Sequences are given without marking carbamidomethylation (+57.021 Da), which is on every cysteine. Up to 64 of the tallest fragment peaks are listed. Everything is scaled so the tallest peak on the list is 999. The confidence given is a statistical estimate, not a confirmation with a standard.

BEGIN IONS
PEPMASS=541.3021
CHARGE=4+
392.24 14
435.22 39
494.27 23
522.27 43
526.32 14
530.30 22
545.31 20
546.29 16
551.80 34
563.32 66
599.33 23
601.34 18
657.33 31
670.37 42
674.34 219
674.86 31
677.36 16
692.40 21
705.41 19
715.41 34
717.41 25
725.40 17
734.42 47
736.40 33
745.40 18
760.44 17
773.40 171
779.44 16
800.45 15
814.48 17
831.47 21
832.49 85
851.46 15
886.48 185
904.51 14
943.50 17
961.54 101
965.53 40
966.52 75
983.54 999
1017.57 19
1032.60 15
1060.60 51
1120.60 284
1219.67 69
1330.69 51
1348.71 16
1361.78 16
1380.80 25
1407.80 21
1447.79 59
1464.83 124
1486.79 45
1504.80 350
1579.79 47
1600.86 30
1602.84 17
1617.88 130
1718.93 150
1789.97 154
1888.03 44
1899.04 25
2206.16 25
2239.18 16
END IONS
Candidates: unidentified

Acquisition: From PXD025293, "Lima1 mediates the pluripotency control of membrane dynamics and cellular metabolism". Origin (species): Mus musculus. Digestion: trypsin. Data were collected on timsTOF Pro. Processing: isotope clusters collapsed and converted to charge 1; other peaks left as measured.